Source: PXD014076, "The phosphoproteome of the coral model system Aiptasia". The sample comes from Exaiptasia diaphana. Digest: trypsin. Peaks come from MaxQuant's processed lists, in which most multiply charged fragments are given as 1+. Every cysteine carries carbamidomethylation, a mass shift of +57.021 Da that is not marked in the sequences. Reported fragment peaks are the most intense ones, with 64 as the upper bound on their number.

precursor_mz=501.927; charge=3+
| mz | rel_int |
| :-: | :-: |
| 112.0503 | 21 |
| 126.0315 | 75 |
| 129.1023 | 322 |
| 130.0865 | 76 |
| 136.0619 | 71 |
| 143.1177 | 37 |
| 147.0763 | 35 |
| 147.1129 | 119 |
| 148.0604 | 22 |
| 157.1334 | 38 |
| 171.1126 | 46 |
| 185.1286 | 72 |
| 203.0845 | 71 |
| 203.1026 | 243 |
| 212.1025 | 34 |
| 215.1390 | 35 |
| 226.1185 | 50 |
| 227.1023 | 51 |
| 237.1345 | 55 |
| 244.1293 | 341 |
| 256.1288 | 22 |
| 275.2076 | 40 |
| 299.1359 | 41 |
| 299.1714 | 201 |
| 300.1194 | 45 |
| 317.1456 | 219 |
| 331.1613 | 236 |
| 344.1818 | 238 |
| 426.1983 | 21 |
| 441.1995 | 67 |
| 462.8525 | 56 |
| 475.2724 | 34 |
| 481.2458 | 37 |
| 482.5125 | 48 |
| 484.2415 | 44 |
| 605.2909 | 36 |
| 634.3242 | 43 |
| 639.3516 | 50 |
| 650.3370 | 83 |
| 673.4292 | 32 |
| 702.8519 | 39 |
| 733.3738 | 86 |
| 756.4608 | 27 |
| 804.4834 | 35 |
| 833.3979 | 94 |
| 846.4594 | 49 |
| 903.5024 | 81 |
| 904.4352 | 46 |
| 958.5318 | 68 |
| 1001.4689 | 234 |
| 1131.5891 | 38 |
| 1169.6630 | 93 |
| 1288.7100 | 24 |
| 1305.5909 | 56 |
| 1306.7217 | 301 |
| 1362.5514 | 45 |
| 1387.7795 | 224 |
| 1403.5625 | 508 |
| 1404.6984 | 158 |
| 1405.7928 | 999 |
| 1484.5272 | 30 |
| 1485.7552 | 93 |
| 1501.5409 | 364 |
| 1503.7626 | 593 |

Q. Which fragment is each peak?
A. y1 +K = 147.1129, y2 +K = 275.2076, y6 = 673.4292, y10^2 = 634.3242, y11 +H = 1404.6984, y11^2 = 702.8519, b2 +VH = 237.1345, b5 +RQE = 650.3370, y1-18 = 129.1023, y1-17 = 130.0865, y7-98 = 756.4608, y10-98 = 1169.6630, y11-98 = 1306.7217, b6-98 = 733.3738, b7-98 = 846.4594, b8-98^2 = 481.2458, b10-98 = 1131.5891, precursor = 1503.7626

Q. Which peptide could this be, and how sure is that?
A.
- VHRQET[Phospho]LDGLKK: secure